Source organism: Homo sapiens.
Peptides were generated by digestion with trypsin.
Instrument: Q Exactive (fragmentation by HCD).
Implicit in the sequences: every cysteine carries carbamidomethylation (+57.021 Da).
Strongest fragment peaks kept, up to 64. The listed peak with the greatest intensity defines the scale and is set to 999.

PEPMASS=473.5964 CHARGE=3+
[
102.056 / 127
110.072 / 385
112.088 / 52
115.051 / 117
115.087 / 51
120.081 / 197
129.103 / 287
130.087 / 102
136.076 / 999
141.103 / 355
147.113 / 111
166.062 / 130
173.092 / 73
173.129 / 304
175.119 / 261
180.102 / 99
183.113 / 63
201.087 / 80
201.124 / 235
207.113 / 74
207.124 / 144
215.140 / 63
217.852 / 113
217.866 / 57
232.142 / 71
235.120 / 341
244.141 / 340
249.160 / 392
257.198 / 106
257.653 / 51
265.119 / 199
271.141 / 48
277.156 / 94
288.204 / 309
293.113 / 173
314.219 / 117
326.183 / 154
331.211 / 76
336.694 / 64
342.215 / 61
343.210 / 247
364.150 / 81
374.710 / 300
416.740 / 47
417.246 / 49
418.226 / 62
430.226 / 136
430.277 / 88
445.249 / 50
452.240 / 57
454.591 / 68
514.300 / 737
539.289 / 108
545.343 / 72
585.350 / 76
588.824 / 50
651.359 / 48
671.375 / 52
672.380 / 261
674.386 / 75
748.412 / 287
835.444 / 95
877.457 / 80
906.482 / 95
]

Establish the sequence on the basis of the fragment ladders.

Precursor neutral mass is 1417.767 Da (m/z 473.5964, charge state 3+).

The y ions, taken from the C-terminus, build up from water plus a proton (19.018):
y1 175.119: +156.101 = R
y2 288.204: +113.085 = L/I
y3 417.246: +129.042 = E
y4 514.300: +97.054 = P
y5 651.359: +137.059 = H
y6 748.412: +97.053 = P
y7 877.457: +129.045 = E
Spacing between the final y ion and MH+: 541.32 = residues not identified by this step

b series, reading in from the N-terminus, initial value a proton (1.007):
b? 342.215: +341.208 = residues not identified by this step
b? 671.375: +329.160 = residues not identified by this step

b 342.215 plus y 877.457 differs from the neutral mass plus two protons by 200.11 = a gap consistent with L/I + S, or T + V

Putting the steps together: <341.208><200.11>EPHPELR. This is not a full sequence. Mass does not tell L from I, so L stands for either.

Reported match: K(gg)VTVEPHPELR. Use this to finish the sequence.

341.208 = K(gg)V (calculated 341.206)
200.11 = TV (calculated 200.116)
Its calculated mass is 1417.768 Da, and the precursor gives 1417.767.

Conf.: very strong
Annotated peaks: 175.12: y1 +R; 288.20: y2 +L; 417.25: y3 +E; 514.30: y4 +P; 257.65: y4^2; 651.36: y5 +H; 326.18: y5^2; 748.41: y6 +P; 374.71: y6^2; 877.46: y7 +E; 539.29: y9^2 +TV; 588.82: y10^2 +V; 342.22: b2 +K(gg)V; 671.38: b5 +TVE; 430.23: y7-18^2; 314.22: a2; 102.06: imm(E); 110.07: imm(H); 112.09: imm(R-17)